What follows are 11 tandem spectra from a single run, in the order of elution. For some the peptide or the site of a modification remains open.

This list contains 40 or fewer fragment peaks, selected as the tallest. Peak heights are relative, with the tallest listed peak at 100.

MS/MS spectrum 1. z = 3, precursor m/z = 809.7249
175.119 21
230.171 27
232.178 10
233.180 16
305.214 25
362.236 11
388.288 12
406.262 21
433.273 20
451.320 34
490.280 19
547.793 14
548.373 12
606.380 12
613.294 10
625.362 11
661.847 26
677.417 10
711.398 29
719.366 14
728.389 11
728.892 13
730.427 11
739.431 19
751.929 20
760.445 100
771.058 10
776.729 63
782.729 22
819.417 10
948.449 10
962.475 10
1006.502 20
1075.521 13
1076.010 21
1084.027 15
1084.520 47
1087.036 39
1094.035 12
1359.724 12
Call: [TMTpro]-TLSTS[Phospho]DDVEDRENEK[TMTpro] picked at isotope +1
Match probability: 55%
Could also be: [TMTpro]-TLST[Phospho]SDDVEDRENEK[TMTpro] picked at isotope +1 (prob. 30%)
These differ only in where the modification sits.
Peak assignments (first sequence):
parent-H3PO4+++: 776.729
y1: 451.320
y8++: 661.847
tag ion: 305.214
b1: 406.262
b7-H3PO4: 1006.502
y5++: 490.280
y6++: 547.793
y9++: 719.366
b3: 606.380

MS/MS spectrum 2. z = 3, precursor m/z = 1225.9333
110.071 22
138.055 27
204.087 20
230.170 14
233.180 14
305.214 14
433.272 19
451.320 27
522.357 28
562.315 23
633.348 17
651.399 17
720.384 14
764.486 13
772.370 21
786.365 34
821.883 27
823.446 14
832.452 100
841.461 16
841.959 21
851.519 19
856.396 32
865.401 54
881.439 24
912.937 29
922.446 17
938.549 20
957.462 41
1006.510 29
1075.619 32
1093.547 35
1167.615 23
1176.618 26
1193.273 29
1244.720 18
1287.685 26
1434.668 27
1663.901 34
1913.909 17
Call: [TMTpro]-QEASTGQSPEDHASLAPPLS[Phospho]PDHSSLEAK[TMTpro] picked at isotope +1
Match probability: 99%
Could also be: none
Calculated monoisotopic mass: 3673.7758 Da | Residues whose order the peaks leave open: T5-Q7, P9-D11, L15-A16, P17-S20, P21-H23
Peak assignments:
y13-H3PO4++: 832.452
b14++: 865.401
b16++: 957.462
b8: 1093.547
b12++: 786.365
y13-H3PO4: 1663.901
b14-H2O++: 856.396
b15-H2O++: 912.937
b7: 1006.510
y2: 522.357
y1: 451.320
b13++: 821.883
b11: 1434.668
y9: 1287.685
y13++: 881.439
b2: 562.315
Imm-H: 110.071
y6: 938.549
b1: 433.272
y5: 851.519
y3: 651.399
b16: 1913.909
b3: 633.348
b4: 720.384
tag ion: 305.214
y4: 764.486

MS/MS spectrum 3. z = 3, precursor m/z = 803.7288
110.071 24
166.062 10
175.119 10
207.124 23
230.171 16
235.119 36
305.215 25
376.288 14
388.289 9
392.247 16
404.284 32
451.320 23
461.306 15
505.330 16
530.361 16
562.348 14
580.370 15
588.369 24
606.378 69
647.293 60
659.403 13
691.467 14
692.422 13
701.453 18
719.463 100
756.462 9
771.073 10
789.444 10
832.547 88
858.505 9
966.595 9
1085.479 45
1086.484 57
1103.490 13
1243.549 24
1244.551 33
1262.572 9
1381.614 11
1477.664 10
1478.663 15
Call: [TMTpro]-SLTLLPHGTPNSAS[Phospho]PC[Carbamidomethyl]SQR picked at isotope +2
Match probability: 65%
Could also be: [TMTpro]-SLTLLPHGT[Phospho]PNSASPC[Carbamidomethyl]SQR picked at isotope +2 (prob. 20%); [TMTpro]-SLTLLPHGTPNS[Phospho]ASPC[Carbamidomethyl]SQR picked at isotope +2 (prob. 10%)
These differ only in where the modification sits.
Peak assignments (first sequence):
b4: 719.463
b5: 832.547
b3: 606.378
y5: 647.293
y10-H3PO4 iso1: 1086.484
y10-H3PO4: 1085.479
internal PH: 235.119
y12-H3PO4 iso1: 1244.551
tag ion: 305.215
y12-H3PO4: 1243.549
Imm-H: 110.071
b3-H2O: 588.369
internal PH-CO: 207.124
b4-H2O: 701.453
b2: 505.330
b1: 392.247
y14-H3PO4 iso1: 1478.663
a4: 691.467
b8++: 562.348
y14-H3PO4: 1477.664
y1: 175.119

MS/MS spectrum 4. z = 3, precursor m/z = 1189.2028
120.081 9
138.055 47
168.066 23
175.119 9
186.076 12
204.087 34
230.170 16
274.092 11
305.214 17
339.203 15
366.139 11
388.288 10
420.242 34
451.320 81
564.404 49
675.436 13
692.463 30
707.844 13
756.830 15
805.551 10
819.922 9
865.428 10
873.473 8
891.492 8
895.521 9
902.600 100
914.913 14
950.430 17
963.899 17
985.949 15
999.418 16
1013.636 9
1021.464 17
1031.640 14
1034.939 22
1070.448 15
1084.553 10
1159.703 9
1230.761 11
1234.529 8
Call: [TMTpro]-DIRS[Phospho]DVEES[Phospho]DSS[Phospho]EEAAAAQEPLQLK[TMTpro]
Match probability: 25%
Could also be: [TMTpro]-DIRSDVEES[Phospho]DS[Phospho]S[Phospho]EEAAAAQEPLQLK[TMTpro] (prob. 20%); [TMTpro]-DIRS[Phospho]DVEES[Phospho]DS[Phospho]SEEAAAAQEPLQLK[TMTpro] (prob. 20%)
These differ only in where the modification sits.
Peak assignments (first sequence):
y5: 902.600
y1: 451.320
y2: 564.404
b1: 420.242
y3: 692.463
tag ion: 305.214
internal PLQ: 339.203
b10-H3PO4++: 756.830
y6: 1031.640
y3-NH3: 675.436
y4: 805.551
y6-H2O: 1013.636
y7: 1159.703
b5-H3PO4: 873.473

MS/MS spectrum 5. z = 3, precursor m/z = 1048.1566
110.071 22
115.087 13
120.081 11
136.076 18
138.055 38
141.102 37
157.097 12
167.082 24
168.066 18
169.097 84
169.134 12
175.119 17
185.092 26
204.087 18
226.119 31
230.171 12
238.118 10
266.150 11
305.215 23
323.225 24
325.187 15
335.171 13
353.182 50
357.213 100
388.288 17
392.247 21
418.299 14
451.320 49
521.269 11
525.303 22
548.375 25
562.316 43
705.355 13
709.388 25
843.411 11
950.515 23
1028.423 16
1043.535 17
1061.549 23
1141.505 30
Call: [TMTpro]-STS[Phospho]PSDSLPC[Carbamidomethyl]SLAGSPAPS[Phospho]PAPSPAPAGL picked at isotope +2
Match probability: 50%
Could also be: [TMTpro]-STS[Phospho]PSDS[Phospho]LPC[Carbamidomethyl]SLAGSPAPSPAPSPAPAGL picked at isotope +2 (prob. 20%); [TMTpro]-STS[Phospho]PSDSLPC[Carbamidomethyl]SLAGSPAPSPAPS[Phospho]PAPAGL picked at isotope +2 (prob. 5%); [TMTpro]-ST[Phospho]SPSDSLPC[Carbamidomethyl]SLAGSPAPS[Phospho]PAPSPAPAGL picked at isotope +2 (prob. 5%)
These differ only in where the modification sits.
Peak assignments (first sequence):
y4: 357.213
internal SPAP: 353.182
b3-H3PO4: 562.316
internal PAG: 226.119
b8-H2O: 1141.505
y8: 709.388
tag ion: 305.215
b8-H3PO4: 1061.549
y6: 525.303
b1: 392.247
y12-H3PO4: 1043.535
b7-H2O: 1028.423
internal PAP: 266.150
internal PAPSPA: 521.269

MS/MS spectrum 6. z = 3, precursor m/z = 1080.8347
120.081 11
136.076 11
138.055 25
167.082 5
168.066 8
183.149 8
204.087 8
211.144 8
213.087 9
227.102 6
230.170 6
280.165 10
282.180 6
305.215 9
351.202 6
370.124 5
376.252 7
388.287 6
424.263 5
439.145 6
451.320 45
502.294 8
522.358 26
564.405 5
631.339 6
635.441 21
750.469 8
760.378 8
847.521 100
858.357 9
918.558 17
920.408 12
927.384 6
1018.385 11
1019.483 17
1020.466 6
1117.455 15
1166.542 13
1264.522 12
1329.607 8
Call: [TMTpro]-AGS[Phospho]EEC[Carbamidomethyl]VFYTDETAS[Phospho]PLAPDLAK[TMTpro] picked at isotope +1
Match probability: 80%
Could also be: [TMTpro]-AGS[Phospho]EEC[Carbamidomethyl]VFYTDET[Phospho]ASPLAPDLAK[TMTpro] picked at isotope +1 (prob. 10%); [TMTpro]-AGS[Phospho]EEC[Carbamidomethyl]VFYT[Phospho]DETASPLAPDLAK[TMTpro] picked at isotope +1 (prob. 5%)
These differ only in where the modification sits.
Peak assignments (first sequence):
y5: 847.521
y1: 451.320
y2: 522.358
y3: 635.441
y6: 918.558
b7-H3PO4: 1019.483
b7: 1117.455
b8-H3PO4: 1166.542
b8: 1264.522
b6-H3PO4: 920.408
b6: 1018.385
Imm-Y: 136.076
Imm-F: 120.081
internal PD: 213.087
b5: 858.357
tag ion: 305.215
b5-H3PO4: 760.378
y4: 750.469
internal PL: 211.144
internal PL-CO: 183.149
b9-H3PO4: 1329.607
b3-H3PO4: 502.294
b1: 376.252
b4-H3PO4: 631.339
internal PLA: 282.180
y5++: 424.263

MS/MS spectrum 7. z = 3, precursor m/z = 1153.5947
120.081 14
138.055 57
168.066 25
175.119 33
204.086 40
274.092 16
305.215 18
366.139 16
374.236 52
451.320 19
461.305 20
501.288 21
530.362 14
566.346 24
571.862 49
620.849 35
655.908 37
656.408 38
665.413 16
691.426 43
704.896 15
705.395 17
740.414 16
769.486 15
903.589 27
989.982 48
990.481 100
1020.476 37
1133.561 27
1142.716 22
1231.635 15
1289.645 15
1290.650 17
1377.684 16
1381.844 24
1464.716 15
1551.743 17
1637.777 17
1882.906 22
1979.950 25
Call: [TMTpro]-S[Phospho]PK[TMTpro]PAAPAAPPFSSSSGVLGTGLC[Carbamidomethyl]ELDR picked at isotope +1
Match probability: 90%
Could also be: none
Calculated monoisotopic mass: 3456.7610 Da | Residues whose order the peaks leave open: S1-K3, P4-A6, P7-A8, P10-F12, G17-V18, G20-D27
Peak assignments:
y19++ iso1: 990.481
b6-H3PO4++: 571.862
y19++: 989.982
b9-H3PO4++: 691.426
b8-H3PO4++ iso1: 656.408
b8-H3PO4++: 655.908
y9: 1020.476
b6++: 620.849
y1: 175.119
y10: 1133.561
b3-H3PO4: 903.589
b9-H3PO4: 1381.844
b6-H3PO4: 1142.716
b3++: 501.288
tag ion: 305.215
y16: 1637.777
y12 iso1: 1290.650
b8++ iso1: 705.395
b9++: 740.414
y12: 1289.645
b8++: 704.896
internal PK[TMTpro]PAA: 769.486
internal PK[TMTpro]: 530.362
Imm-F: 120.081

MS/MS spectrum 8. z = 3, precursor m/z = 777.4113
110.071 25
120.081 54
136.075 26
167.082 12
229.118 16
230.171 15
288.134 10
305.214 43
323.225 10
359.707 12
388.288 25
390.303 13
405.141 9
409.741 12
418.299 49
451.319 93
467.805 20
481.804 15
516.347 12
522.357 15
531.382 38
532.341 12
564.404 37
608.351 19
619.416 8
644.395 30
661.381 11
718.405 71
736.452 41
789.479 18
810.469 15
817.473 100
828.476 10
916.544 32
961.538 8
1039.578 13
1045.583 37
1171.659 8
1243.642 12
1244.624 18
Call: [TMTpro]-LNEGVVEFAS[Phospho]YGDLK[TMTpro] picked at isotope +1
Match probability: 85%
Could also be: none
Calculated monoisotopic mass: 2328.1900 Da | Residues whose order the peaks leave open: F8-Y11, G12-D13
Peak assignments:
b5: 817.473
y1: 451.319
b4: 718.405
Imm-F: 120.081
b1: 418.299
tag ion: 305.214
y4: 736.452
b7: 1045.583
y2: 564.404
b6: 916.544
Imm-Y: 136.075
a5: 789.479
internal VE: 229.118
a1: 390.303
y7-H3PO4: 1039.578
b2: 532.341
b3: 661.381

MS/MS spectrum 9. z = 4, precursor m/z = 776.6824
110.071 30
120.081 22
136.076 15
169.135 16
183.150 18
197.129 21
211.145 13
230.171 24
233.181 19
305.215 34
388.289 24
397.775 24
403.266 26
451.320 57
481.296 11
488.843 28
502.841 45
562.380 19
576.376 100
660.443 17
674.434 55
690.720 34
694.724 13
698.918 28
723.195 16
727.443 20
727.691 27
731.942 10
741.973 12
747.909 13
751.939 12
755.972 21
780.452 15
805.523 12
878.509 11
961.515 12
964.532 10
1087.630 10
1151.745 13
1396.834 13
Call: [TMTpro]-GK[TMTpro]PIFPVYPLVGS[Phospho]SS[Phospho]PTRK[TMTpro] picked at isotope +1
Match probability: 65%
Could also be: [TMTpro]-GK[TMTpro]PIFPVYPLVGS[Phospho]S[Phospho]SPTRK[TMTpro] picked at isotope +1 (prob. 15%); [TMTpro]-GK[TMTpro]PIFPVYPLVGSS[Phospho]S[Phospho]PTRK[TMTpro] picked at isotope +1 (prob. 5%)
These differ only in where the modification sits.
Peak assignments (first sequence):
b5++: 576.376
y1: 451.320
b7++: 674.434
b4++: 502.841
tag ion: 305.215
y4++: 403.266
b2++: 397.775
Imm-F: 120.081
b8++: 755.972
internal PV: 197.129
internal PI-CO: 183.150
internal PV-CO: 169.135
Imm-Y: 136.076
internal PI: 211.145
y11-H3PO4++: 747.909
b5: 1151.745
parent-H3PO4++++: 751.939
y4: 805.523
y6-H3PO4++: 481.296

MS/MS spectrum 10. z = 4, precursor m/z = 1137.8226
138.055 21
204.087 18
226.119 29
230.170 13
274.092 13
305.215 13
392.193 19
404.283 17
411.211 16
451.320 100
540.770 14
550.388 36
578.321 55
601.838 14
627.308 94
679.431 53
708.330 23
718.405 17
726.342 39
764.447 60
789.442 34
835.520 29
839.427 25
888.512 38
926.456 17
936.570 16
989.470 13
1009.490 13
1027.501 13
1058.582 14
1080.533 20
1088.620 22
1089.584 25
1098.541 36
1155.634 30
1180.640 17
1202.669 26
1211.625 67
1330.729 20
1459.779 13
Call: [TMTpro]-SC[Carbamidomethyl]SSISTALPQVNEDLVSLPHQLPEASEPPQS[Phospho]PSEK[TMTpro] picked at isotope +1
Match probability: 85%
Could also be: none
Calculated monoisotopic mass: 4546.2436 Da | Residues whose order the peaks leave open: S1-S4, Q11-E28, P29-S32, P33-E35
Peak assignments:
y1: 451.320
y8++: 627.308
b9: 1211.625
y4: 764.447
y8-H3PO4++: 578.321
b4: 726.342
b8: 1098.541
y8-H3PO4: 1155.634
internal PQ: 226.119
b5: 839.427
b4-H2O: 708.330
y26+++: 1080.533
b6: 926.456
y7-H3PO4: 1058.582
b7-H2O: 1009.490
tag ion: 305.215
b7: 1027.501

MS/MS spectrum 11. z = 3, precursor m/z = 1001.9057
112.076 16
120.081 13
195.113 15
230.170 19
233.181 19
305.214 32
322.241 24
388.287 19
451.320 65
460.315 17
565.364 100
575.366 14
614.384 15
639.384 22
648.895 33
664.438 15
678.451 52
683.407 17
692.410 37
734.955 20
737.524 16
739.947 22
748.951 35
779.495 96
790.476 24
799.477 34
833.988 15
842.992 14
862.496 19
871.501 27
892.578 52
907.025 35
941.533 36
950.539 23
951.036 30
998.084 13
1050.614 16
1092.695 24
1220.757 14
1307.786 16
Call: [TMTpro]-K[TMTpro]LS[Phospho]FTESLTSGASLLTLNK[TMTpro] picked at isotope +1
Match probability: 90%
Could also be: none
Calculated monoisotopic mass: 3001.6922 Da | Residues whose order the peaks leave open: L2-T9, G11-A12, S13-L14
Peak assignments:
y2: 565.364
y4: 779.495
y1: 451.320
y3: 678.451
y5: 892.578
b7-H3PO4++: 692.410
b12-H3PO4++: 907.025
b8-H3PO4++: 748.951
b9-H3PO4++: 799.477
b6-H3PO4++: 648.895
tag ion: 305.214
b13-H3PO4++ iso1: 951.036
b11-H3PO4++: 871.501
y7: 1092.695
b13-H3PO4++: 950.539
b3-H3PO4++: 460.315
b1: 737.524
y10: 1307.786
b10-H3PO4++: 842.992
y9: 1220.757
Imm-F: 120.081

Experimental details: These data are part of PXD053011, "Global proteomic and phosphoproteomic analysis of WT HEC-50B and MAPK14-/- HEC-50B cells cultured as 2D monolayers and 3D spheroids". Species: Homo sapiens. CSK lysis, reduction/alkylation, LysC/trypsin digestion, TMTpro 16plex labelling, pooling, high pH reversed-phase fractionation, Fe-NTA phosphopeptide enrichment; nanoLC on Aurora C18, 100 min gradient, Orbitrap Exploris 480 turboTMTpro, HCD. Sample conditions: strain: HEC-50B; material: cells; time: 12 days culture; extract: phosphopeptides (Fe-NTA enrichment); mixed conditions: wild type and MAPK14 knockout, 2D monolayer and 3D spheroid; fraction: 4. Digest: trypsin. Instrument: Orbitrap Exploris 480; fragmentation: HCD.